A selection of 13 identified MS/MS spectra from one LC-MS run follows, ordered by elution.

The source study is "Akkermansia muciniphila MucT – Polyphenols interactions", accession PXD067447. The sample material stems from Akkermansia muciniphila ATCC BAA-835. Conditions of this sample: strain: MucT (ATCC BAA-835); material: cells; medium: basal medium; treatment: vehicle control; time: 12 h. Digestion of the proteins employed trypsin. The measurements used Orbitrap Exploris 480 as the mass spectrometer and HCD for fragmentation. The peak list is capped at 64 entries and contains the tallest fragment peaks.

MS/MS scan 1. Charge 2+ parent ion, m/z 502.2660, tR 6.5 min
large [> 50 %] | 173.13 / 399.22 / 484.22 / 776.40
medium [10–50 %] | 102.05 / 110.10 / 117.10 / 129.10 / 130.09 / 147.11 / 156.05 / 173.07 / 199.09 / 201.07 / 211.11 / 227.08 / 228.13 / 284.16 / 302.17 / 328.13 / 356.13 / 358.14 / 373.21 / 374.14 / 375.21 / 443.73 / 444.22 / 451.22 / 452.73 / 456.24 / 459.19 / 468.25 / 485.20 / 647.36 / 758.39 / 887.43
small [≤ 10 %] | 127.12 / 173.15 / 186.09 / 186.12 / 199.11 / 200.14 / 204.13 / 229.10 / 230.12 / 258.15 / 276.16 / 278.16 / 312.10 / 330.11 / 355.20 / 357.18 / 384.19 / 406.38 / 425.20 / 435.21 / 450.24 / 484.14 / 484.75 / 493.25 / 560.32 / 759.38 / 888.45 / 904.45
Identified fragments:
147.11 → y1 +K
278.16 → y2 +M
375.21 → y3 +P
560.32 → y5 +GK
647.36 → y6 +S
776.40 → y7 +E
452.73 → y8++ +Q
228.13 → b2 +VQ
357.18 → b3 +E
129.10 → y1-H2O
130.09 → y1-NH3
758.39 → y7-H2O
759.38 → y7-NH3
887.43 → y8-NH3
443.73 → y8-H2O++
444.22 → y8-NH3++
211.11 → b2-NH3
200.14 → a2
102.05 → immonium E
Best candidate: VQESGKPMK
Match confidence: almost certain, 99%
Chemical formula: C42H74N12O14S; Measured neutral mass: 1002.517 Da; Residues whose order the peaks leave open: G5-K6

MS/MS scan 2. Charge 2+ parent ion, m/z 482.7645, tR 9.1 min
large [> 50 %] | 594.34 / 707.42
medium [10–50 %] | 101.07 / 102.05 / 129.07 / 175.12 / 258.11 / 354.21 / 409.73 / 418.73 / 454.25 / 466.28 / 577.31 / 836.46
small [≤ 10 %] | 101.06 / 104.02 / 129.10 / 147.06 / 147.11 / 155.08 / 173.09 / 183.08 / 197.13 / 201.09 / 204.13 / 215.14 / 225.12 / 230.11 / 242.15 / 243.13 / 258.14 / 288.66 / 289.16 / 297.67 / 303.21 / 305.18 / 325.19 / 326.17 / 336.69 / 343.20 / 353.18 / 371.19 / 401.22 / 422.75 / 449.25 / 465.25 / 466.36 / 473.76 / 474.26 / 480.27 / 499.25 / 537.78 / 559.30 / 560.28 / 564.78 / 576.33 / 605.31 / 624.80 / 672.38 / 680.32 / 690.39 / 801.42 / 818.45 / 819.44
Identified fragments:
175.12 → y1 +R
303.21 → y2 +K
466.28 → y3 +Y
594.34 → y4 +Q
297.67 → y4++
707.42 → y5 +I
354.21 → y5++
836.46 → y6 +E
418.73 → y6++
454.25 → y7++ +A
129.07 → b2 +GA
258.11 → b3 +E
371.19 → b4 +I
499.25 → b5 +Q
449.25 → y3-NH3
576.33 → y4-H2O
577.31 → y4-NH3
289.16 → y4-NH3++
690.39 → y5-NH3
818.45 → y6-H2O
409.73 → y6-H2O++
353.18 → b4-H2O
101.07 → a2
230.11 → a3
343.20 → a4
473.76 → prec-H2O++
173.09 → internal AE-CO
183.08 → internal AE-H2O
201.09 → internal AE
215.14 → internal EI-CO
225.12 → internal EI-H2O
242.15 → internal IQ
243.13 → internal EI
102.05 → immonium E
Best candidate: GAEIQYKR
Match confidence: almost certain, 99%
Chemical formula: C42H69N13O13; Source protein: Large ribosomal subunit protein bL34 (rpmH, B2URJ7); Location: 47-54; Taxon: Akkermansia muciniphila; Measured neutral mass: 963.514 Da; Residues whose order the peaks leave open: none

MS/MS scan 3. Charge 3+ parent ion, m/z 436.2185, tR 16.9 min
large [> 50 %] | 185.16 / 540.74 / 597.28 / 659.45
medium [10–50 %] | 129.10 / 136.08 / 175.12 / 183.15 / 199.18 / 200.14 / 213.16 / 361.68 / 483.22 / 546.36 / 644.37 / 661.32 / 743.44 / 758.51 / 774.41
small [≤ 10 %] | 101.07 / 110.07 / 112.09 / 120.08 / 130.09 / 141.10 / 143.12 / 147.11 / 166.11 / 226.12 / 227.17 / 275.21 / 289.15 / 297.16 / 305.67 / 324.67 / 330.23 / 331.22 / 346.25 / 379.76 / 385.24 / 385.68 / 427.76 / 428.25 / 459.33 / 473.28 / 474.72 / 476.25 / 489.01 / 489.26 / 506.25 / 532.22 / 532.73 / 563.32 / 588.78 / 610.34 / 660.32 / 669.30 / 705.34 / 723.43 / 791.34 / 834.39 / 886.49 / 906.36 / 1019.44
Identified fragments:
175.12 → y1 +R
297.16 → y4++ +RFD
361.68 → y5++ +E
483.22 → y7++ +NE
540.74 → y8++ +D
597.28 → y9++ +L
227.17 → b2 +LL
532.22 → y8-NH3++
199.18 → a2
112.09 → immonium R-NH3
120.08 → immonium F
Best candidate: LLDNEERFDR
Match confidence: almost certain, 99%
Chemical formula: C55H87N17O20; Source protein: RNA polymerase sigma factor SigA (sigA, B2UM02); Location: 297-306; Taxon: Akkermansia muciniphila; Measured neutral mass: 1305.634 Da; Residues whose order the peaks leave open: N4-E5, R7-D9
Likely interfering peptide: LVISIAKK (2+), giving y1 147.11, b2 213.16, y3 346.25, y4 459.33, y5 546.36, y6 659.45, y7 758.51

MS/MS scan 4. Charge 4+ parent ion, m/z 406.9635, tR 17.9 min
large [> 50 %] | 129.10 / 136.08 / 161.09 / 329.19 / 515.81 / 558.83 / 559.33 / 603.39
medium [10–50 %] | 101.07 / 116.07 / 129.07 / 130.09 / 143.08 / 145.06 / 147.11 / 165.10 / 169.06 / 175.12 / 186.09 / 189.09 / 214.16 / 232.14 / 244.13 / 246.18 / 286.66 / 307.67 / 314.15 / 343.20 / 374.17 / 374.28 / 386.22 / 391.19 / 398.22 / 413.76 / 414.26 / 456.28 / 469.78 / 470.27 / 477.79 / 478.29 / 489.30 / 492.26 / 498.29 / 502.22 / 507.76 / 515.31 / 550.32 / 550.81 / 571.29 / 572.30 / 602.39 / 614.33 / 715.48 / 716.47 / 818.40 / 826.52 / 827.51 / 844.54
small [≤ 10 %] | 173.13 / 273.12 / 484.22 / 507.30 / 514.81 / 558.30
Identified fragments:
175.12 → y1 +R
232.14 → y2 +G
329.19 → y3 +P
165.10 → y3++
492.26 → y4 +Y
343.20 → b3 +VKD
818.40 → b7
507.76 → b9-H2O++
136.08 → immonium Y
Best candidate: VKDRGMMLTTYPGR
Match confidence: highly likely, 90%
Chemical formula: C69H117N21O20S2; Source protein: Uncharacterized protein (Amuc_0174, B2ULX4); Location: 238-251; Taxon: Akkermansia muciniphila; Measured neutral mass: 1623.825 Da; Residues whose order the peaks leave open: V1-D3, R4-M7, L8-T10
Likely interfering peptide: TSGQQLLDKVK (3+), giving y1 147.11, b2 189.09, y2 246.18, b4 374.17, y3 374.28, y4 489.30, b5 502.22, y5 602.39, y6 715.48

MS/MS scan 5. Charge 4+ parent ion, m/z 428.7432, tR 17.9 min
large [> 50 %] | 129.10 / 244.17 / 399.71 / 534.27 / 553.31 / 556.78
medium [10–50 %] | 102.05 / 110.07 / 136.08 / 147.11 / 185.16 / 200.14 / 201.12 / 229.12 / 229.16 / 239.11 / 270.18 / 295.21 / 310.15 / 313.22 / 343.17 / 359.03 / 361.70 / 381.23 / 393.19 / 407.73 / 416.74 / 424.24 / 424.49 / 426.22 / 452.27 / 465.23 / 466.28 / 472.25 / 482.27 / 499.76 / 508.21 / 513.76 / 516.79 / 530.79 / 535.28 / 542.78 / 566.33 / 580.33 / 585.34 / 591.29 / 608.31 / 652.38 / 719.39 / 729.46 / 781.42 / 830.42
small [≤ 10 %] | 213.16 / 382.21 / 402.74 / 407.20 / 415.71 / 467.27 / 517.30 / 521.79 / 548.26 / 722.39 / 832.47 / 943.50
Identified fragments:
147.11 → y1 +K
244.17 → y2 +P
381.23 → y3 +H
482.27 → y4 +T
553.31 → y5 +A
652.38 → y6 +V
781.42 → y7 +E
534.27 → b4
591.29 → b5 +G
719.39 → b6 +K
832.47 → b7 +L
416.74 → b7++
466.28 → b8++ +V
530.79 → b9++ +E
580.33 → b10++ +V
129.10 → y1-H2O
382.21 → y7-H2O++
407.73 → b7-H2O++
521.79 → b9-H2O++
424.24 → prec-H2O++++
424.49 → prec-NH3++++
310.15 → internal ATH
407.20 → internal ATHP
102.05 → immonium E
110.07 → immonium H
136.08 → immonium Y
Best candidate: YRVDGKLVEVATHPK
Match confidence: almost certain, 99%
Chemical formula: C77H126N22O22; Source protein: Type II secretion system protein E (Amuc_1586, B2ULL9); Location: 192-206; Taxon: Akkermansia muciniphila; Measured neutral mass: 1710.944 Da; Residues whose order the peaks leave open: Y1-D4

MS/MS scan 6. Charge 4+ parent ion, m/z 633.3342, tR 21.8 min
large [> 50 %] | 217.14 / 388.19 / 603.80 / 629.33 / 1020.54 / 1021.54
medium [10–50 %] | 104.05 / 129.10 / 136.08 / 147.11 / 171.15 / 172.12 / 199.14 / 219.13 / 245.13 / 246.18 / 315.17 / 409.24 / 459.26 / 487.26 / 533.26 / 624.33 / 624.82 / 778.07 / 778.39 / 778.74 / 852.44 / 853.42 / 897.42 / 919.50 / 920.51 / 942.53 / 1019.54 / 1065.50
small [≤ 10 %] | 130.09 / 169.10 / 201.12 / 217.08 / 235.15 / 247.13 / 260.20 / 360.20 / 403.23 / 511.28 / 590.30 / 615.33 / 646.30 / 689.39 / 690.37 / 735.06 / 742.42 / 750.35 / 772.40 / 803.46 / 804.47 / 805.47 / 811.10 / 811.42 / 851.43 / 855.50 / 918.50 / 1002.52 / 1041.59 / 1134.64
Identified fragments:
147.11 → y1 +K
403.23 → y4 +GAQ
629.33 → y6 +PE
315.17 → y6++
742.42 → y7 +I
855.50 → y8 +L
942.53 → y9 +S
1041.59 → y10 +V
735.06 → y20+++
778.07 → y21+++ +E
811.10 → y22+++ +V
199.14 → b2 +VV
129.10 → y1-H2O
130.09 → y1-NH3
919.50 → y17-H2O++
171.15 → a2
136.08 → immonium Y
Best candidate: VVESPYRTEEGKNVSLIPEGAQK
Match confidence: highly likely, 90%
Chemical formula: C110H180N30O38; Source protein: ATP-dependent zinc metalloprotease FtsH (ftsH, B2UMY1); Location: 130-152; Taxon: Akkermansia muciniphila; Measured neutral mass: 2529.308 Da; Residues whose order the peaks leave open: S4-N13, P18-E19, G20-Q22

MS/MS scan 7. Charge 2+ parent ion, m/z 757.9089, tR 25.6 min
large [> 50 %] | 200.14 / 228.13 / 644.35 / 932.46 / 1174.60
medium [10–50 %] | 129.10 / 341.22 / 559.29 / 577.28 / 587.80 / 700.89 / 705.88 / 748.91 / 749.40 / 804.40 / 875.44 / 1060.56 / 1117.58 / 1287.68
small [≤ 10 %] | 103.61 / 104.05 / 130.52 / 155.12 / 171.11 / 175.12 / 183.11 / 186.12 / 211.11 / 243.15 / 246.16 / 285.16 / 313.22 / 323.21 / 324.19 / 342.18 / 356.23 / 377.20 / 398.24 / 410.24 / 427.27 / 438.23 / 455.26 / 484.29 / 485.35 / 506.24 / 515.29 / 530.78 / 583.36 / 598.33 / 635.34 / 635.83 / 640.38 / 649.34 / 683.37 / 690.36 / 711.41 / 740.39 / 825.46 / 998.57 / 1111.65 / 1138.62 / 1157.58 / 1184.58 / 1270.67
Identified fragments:
175.12 → y1 +R
246.16 → y2 +A
377.20 → y3 +M
506.24 → y4 +E
577.28 → y5 +A
690.36 → y6 +L
804.40 → y7 +N
875.44 → y8 +A
932.46 → y9 +G
1060.56 → y10 +K
530.78 → y10++
1117.58 → y11 +G
559.29 → y11++
1174.60 → y12 +G
587.80 → y12++
1287.68 → y13 +L
644.35 → y13++
700.89 → y14++ +L
228.13 → b2 +NL
341.22 → b3 +L
398.24 → b4 +G
455.26 → b5 +G
583.36 → b6 +K
640.38 → b7 +G
711.41 → b8 +A
825.46 → b9 +N
1138.62 → b12 +LAE
635.34 → b13++ +M
1157.58 → y12-NH3
1270.67 → y13-NH3
635.83 → y13-NH3++
211.11 → b2-NH3
323.21 → b3-H2O
324.19 → b3-NH3
438.23 → b5-NH3
200.14 → a2
313.22 → a3
748.91 → prec-H2O++
749.40 → prec-NH3++
171.11 → internal LG
186.12 → internal GK
243.15 → internal GGK
356.23 → internal LGGK
104.05 → immonium M
Best candidate: NLLGGKGANLAEMAR
Match confidence: almost certain, 99%
Chemical formula: C63H111N21O20S; Source protein: Pyruvate, phosphate dikinase (Amuc_1974, B2UNS1); Location: 32-46; Taxon: Akkermansia muciniphila; Measured neutral mass: 1513.803 Da; Residues whose order the peaks leave open: none

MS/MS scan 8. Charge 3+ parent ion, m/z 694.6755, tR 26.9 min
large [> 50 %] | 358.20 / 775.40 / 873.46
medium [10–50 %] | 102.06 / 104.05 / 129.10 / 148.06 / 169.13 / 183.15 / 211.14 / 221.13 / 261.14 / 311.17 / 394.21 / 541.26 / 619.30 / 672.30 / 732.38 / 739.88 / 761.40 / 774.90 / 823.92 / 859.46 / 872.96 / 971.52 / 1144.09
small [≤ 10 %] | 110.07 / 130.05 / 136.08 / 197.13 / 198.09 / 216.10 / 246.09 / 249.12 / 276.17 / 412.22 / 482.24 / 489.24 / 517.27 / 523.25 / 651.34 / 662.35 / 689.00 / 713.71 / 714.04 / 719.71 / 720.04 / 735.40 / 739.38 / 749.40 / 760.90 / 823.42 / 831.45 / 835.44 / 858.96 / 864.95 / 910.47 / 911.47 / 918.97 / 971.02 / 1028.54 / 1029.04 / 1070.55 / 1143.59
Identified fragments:
482.24 → y4
619.30 → y5 +H
732.38 → y6 +L
831.45 → y7 +V
918.97 → y15++
246.09 → b2 +MN
689.00 → prec-NH3+++
102.06 → immonium E
104.05 → immonium M
110.07 → immonium H
136.08 → immonium Y
Best candidate: MNTEEKLNQYVLHSYGR
Match confidence: highly likely, 90%
Chemical formula: C90H140N26O29S; Source protein: Acetylornithine and succinylornithine aminotransferase (Amuc_0872, B2UQH0); Location: 1-17; Taxon: Akkermansia muciniphila; Measured neutral mass: 2081.005 Da; Residues whose order the peaks leave open: M1-N2, T3-Y10, S14-R17

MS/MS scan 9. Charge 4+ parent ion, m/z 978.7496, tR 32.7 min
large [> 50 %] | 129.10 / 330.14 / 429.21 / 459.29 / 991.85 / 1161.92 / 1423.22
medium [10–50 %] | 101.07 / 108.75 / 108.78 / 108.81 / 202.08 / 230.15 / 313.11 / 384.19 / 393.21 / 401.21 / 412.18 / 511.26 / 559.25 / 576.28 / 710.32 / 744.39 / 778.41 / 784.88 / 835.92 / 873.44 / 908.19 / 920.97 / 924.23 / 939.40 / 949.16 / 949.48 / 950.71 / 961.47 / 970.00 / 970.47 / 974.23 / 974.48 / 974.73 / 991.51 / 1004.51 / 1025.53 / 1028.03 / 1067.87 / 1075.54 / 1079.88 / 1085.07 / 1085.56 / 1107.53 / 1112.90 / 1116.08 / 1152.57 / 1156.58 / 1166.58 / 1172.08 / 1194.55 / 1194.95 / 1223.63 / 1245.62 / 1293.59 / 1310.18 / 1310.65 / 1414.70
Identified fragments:
459.29 → y4
230.15 → y4++
778.41 → y7 +GFD
1004.51 → y9 +PE
1075.54 → y10 +A
1116.08 → y20++
744.39 → y20+++
1166.58 → y21++ +T
1423.22 → y26++
949.16 → y26+++
991.85 → y27+++ +K
1025.53 → y28+++ +T
1079.88 → y29+++ +Y
1112.90 → y30+++ +V
1161.92 → y31+++ +F
1194.95 → y32+++ +V
202.08 → b2 +SN
330.14 → b3 +Q
429.21 → b4 +V
576.28 → b5 +F
129.10 → y1-H2O
1414.70 → y13-H2O
313.11 → b3-NH3
412.18 → b4-NH3
559.25 → b5-NH3
401.21 → a4
974.23 → prec-H2O++++
974.48 → prec-NH3++++
393.21 → internal YTK
511.26 → internal FVYT
101.07 → immonium Q
974.73 → prec-NH3++++ isotope
Best candidate: SNQVFVYTKPGMDITPTVMKELNKDAPEGFDPSKK
Match confidence: highly likely, 90%
Chemical formula: C174H275N43O55S2; Source protein: Outer membrane chaperone Skp (OmpH) (Amuc_0405, B2UND1); Location: 163-197; Taxon: Akkermansia muciniphila; Measured neutral mass: 3910.969 Da; Residues whose order the peaks leave open: S1-N2, P10-I14, P16-D25, P27-E28, G29-D31, P32-K35

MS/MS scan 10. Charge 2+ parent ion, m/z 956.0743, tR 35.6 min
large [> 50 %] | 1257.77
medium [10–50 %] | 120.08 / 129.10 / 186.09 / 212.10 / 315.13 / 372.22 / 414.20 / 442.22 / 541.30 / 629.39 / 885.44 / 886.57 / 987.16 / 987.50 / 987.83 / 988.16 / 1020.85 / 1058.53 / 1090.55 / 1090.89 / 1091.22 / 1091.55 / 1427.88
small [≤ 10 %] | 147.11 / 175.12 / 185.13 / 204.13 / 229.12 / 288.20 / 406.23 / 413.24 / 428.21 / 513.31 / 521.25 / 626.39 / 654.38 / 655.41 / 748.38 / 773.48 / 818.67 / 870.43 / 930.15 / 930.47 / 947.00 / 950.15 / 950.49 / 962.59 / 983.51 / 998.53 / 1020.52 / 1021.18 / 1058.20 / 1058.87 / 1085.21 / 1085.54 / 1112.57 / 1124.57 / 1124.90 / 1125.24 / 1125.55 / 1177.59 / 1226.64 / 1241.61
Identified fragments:
147.11 → y1 +K
372.22 → y3 +PQ
655.41 → y6 +GLL
1257.77 → y12
629.39 → y12++
1427.88 → y14 +GI
185.13 → b2 +AI
413.24 → b4 +VE
541.30 → b6 +AG
654.38 → b7 +I
129.10 → y1-H2O
513.31 → a6
626.39 → a7
Best candidate: AIVEAGIPVVGHIGLLPQK
Match confidence: almost certain, 99%
Chemical formula: C89H151N23O23; Source protein: 3-methyl-2-oxobutanoate hydroxymethyltransferase (panB, B2UME9); Location: 126-144; Taxon: Akkermansia muciniphila; Measured neutral mass: 1910.134 Da; Residues whose order the peaks leave open: A1-I2, V3-E4, P8-I13, G14-L16, P17-Q18

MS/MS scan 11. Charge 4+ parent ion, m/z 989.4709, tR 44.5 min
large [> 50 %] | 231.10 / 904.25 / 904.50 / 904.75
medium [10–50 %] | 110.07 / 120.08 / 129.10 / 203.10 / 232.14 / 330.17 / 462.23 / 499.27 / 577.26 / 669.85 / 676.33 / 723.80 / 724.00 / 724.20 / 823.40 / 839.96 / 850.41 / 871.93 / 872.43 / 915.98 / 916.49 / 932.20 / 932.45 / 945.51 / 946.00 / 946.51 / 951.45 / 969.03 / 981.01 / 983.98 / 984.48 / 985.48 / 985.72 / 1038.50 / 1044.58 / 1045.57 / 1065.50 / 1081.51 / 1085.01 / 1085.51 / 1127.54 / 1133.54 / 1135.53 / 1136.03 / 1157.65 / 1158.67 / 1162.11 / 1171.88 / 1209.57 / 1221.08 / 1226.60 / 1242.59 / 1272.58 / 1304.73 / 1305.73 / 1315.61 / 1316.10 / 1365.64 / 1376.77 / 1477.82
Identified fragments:
232.14 → y2 +GR
462.23 → y4 +TE
577.26 → y5 +D
676.33 → y6 +V
823.40 → y7 +F
951.45 → y8 +Q
1065.50 → y9 +N
871.93 → y15++
983.98 → y17++ +SH
1085.01 → y19++ +SD
1135.53 → y20++ +T
1315.61 → y24++
231.10 → b2 +TE
330.17 → b3 +V
1127.54 → b10
1226.60 → b11 +V
1038.50 → b20++
203.10 → a2
110.07 → immonium H
120.08 → immonium F
872.43 → y15++ isotope
1085.51 → y19++ isotope
1136.03 → y20++ isotope
1316.10 → y24++ isotope
Best candidate: TEVIDGVEHFVVSCGITSDSHPFFTGKNQFVDTEGR
Match confidence: highly likely, 90%
Chemical formula: C174H260N46O58S; Source protein: 50S ribosomal protein L31 (Amuc_1430, B2UKX9); Location: 52-87; Taxon: Akkermansia muciniphila; Measured neutral mass: 3953.854 Da; Residues whose order the peaks leave open: T1-E2, I4-F10, S13-I16, S18-D19, P22-K27, T33-E34, G35-R36

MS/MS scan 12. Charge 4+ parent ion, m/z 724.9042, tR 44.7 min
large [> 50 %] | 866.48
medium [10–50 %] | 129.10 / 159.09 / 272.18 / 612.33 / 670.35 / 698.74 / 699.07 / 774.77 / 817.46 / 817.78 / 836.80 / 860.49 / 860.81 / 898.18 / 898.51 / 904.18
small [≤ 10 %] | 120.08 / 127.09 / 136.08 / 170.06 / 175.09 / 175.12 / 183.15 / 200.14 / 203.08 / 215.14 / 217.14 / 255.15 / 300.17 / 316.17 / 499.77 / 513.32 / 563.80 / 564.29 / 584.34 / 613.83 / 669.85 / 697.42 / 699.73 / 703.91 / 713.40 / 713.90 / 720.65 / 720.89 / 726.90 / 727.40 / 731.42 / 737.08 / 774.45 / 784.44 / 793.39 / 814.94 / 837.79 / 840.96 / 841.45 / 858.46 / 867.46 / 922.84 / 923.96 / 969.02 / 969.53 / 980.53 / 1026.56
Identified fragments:
175.12 → y1 +R
513.32 → y5
731.42 → y19+++
774.45 → y20+++ +E
817.46 → y21+++ +E
866.48 → y22+++ +F
904.18 → y23+++ +I
300.17 → b2 +WI
272.18 → a2
720.65 → prec-NH3++++
120.08 → immonium F
159.09 → immonium W
720.89 → prec-NH3++++ isotope
Best candidate: WIFEESLRMPLIMRWPGKIPAGIR
Match confidence: highly likely, 90%
Chemical formula: C136H214N36O30S2; Source protein: Sulfatase (Amuc_1074, B2UR15); Location: 383-406; Taxon: Akkermansia muciniphila; Measured neutral mass: 2895.588 Da; Residues whose order the peaks leave open: S6-I19, P20-I23

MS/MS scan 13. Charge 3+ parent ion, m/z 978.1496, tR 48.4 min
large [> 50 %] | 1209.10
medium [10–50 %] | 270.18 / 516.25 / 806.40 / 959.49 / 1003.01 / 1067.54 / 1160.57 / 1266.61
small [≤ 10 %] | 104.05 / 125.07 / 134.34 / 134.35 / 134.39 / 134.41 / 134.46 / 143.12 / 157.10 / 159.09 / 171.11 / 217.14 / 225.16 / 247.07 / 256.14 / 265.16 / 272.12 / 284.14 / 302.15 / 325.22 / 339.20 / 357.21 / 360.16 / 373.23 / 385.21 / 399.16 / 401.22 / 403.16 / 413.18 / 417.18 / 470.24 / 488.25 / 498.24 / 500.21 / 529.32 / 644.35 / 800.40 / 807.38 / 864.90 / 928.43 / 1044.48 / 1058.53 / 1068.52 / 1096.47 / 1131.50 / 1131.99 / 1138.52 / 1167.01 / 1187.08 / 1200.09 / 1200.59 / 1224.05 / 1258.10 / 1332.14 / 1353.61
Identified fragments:
529.32 → y4
265.16 → y4++
644.35 → y5 +D
959.49 → y16++
1003.01 → y17++ +S
1067.54 → y18++ +E
1160.57 → y19++ +W
1209.10 → y20++ +P
1266.61 → y21++ +D
1332.14 → y22++ +M
157.10 → b2 +VG
270.18 → b3 +L
401.22 → b4 +M
516.25 → b5 +D
928.43 → b8 +PWE
1138.52 → y10-NH3
1058.53 → y18-H2O++
1200.09 → y20-H2O++
1200.59 → y20-NH3++
1258.10 → y21-NH3++
498.24 → b5-H2O
373.23 → a4
488.25 → a5
143.12 → internal GL-CO
171.11 → internal GL
247.07 → internal MD
256.14 → internal PW-CO
284.14 → internal PW
302.15 → internal GLM
360.16 → internal LMD
399.16 → internal DPW
403.16 → internal WES
413.18 → internal PWE
417.18 → internal GLMD
500.21 → internal PWES
104.05 → immonium M
159.09 → immonium W
Best candidate: VGLMDPWESPYYIILNANPDDRTPR
Match confidence: highly likely, 90%
Chemical formula: C132H198N34O40S; Source protein: Prepilin-type N-terminal cleavage/methylation domain-containing protein (Amuc_0745, B2UQ46); Location: 146-170; Taxon: Akkermansia muciniphila; Measured neutral mass: 2931.427 Da; Residues whose order the peaks leave open: V1-G2, P10-D20, R22-R25